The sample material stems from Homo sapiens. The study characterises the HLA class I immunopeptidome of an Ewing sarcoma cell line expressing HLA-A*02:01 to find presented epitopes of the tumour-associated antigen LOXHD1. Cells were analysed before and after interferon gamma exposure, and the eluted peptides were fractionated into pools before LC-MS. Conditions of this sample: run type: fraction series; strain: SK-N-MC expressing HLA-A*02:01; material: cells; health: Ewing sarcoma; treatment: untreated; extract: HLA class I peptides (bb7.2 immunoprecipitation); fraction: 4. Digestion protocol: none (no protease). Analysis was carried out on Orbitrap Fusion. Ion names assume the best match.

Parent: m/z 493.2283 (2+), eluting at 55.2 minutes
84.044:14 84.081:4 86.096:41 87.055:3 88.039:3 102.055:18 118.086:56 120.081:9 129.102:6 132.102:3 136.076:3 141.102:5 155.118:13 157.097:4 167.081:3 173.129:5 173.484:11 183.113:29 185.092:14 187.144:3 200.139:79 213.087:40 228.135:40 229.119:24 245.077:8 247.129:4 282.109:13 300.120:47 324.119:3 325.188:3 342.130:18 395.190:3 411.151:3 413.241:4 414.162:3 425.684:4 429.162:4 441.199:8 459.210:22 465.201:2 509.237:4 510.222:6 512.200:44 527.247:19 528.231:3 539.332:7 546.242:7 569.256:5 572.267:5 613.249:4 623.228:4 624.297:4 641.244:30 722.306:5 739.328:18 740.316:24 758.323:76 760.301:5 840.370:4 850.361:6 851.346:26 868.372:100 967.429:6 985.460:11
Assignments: y1 = 118.09, y2 = 247.13, y4 = 459.21, y5 = 546.24, y7 = 758.32, b2 = 228.14, b3 = 325.19, b5 = 527.25, b6 = 624.30, b7 = 739.33, b8 = 868.37, y2-H2O = 229.12, y4-H2O = 441.20, y5-H2O = 528.23, y7-H2O = 740.32, b5-H2O = 509.24, b5-NH3 = 510.22, b7-NH3 = 722.31, b8-H2O = 850.36, b8-NH3 = 851.35, a1 = 87.06, a2 = 200.14, a8 = 840.37, SP-CO internal = 157.10, SP-H2O internal = 167.08, SP internal = 185.09, PD internal = 213.09, DE internal = 245.08, PDS-H2O internal = 282.11, PDS internal = 300.12, PDE-H2O internal = 324.12, PDE internal = 342.13, SPDE internal = 429.16, PDSPD internal = 512.20, PDSPDE internal = 641.24, imm E-H2O = 84.04, imm L/I = 86.10, imm D = 88.04, imm E = 102.06
Likeliest peptide: NLPDSPDEV (prob. 99%)
Theoretical neutral mass: 984.4400 Da; Share of listed intensity explained: 84%; Cleavages seen: 7 of 8; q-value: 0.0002; Protein: SH3 domain-binding protein 4 (SH3BP4, Q9P0V3); Protein positions: 127-135; Organism: Homo sapiens; Order taken from the database: N1-L2